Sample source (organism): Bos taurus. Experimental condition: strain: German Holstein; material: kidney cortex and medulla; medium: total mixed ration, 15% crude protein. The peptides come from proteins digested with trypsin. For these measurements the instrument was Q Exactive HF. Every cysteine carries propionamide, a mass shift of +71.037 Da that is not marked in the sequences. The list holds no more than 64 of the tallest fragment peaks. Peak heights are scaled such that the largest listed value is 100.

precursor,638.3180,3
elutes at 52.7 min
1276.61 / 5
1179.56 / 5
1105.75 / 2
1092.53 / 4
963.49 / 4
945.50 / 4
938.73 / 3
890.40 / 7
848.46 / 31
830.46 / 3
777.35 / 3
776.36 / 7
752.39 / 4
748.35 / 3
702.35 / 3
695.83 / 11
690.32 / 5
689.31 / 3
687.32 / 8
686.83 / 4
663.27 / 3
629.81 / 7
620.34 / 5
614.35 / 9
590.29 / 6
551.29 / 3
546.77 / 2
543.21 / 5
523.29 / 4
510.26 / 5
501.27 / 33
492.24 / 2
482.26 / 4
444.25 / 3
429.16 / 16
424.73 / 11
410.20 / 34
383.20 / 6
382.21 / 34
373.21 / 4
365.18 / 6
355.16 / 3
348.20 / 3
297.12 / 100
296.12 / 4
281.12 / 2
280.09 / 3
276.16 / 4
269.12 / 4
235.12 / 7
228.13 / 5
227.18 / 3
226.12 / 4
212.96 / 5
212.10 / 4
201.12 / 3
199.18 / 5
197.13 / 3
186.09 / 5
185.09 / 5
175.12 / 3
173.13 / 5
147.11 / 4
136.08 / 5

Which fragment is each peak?
147.11 = y1 | 185.09 = internal-PS | 186.09 = internal-GQ | 199.18 = internal-II-CO | 212.10 = internal-NP | 226.12 = internal-PQ | 227.18 = internal-II | 228.13 = internal-IN | 235.12 = internal-PH | 269.12 = a3 | 276.16 = y2 | 280.09 = b3-NH3 | 297.12 = b3 | 348.20 = internal-PHL | 355.16 = internal-PQE | 382.21 = a4 | 410.20 = b4 | 424.73 = y7 2+ | 429.16 = internal-PSED | 501.27 = y4 | 523.29 = b5 | 546.77 = y9 2+ | 590.29 = y10 2+ | 614.35 = y5 | 629.81 = y11-H2O 2+ | 663.27 = internal-PSEDPH | 686.83 = y12-H2O 2+ | 687.32 = y12-NH3 2+ | 695.83 = y12 2+ | 702.35 = internal-PHLPQE | 830.46 = y7-H2O | 848.46 = y7 | 963.49 = y8 | 1092.53 = y9 | 1179.56 = y10 | 1276.61 = y11

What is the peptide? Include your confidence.
[Gln->pyro-Glu]-QGQIINPSEDPHLPQEK
Posterior probability: 0.99

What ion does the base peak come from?
Peak m/z 297.12 -> b3: the first 3 residues (QGQ), charge 1+.

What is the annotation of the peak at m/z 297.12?
Identity of m/z 297.12: b3 - the first 3 residues (QGQ), charge 1+.

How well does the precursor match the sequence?
Expected m/z 638.3182; deviation -0.3 ppm.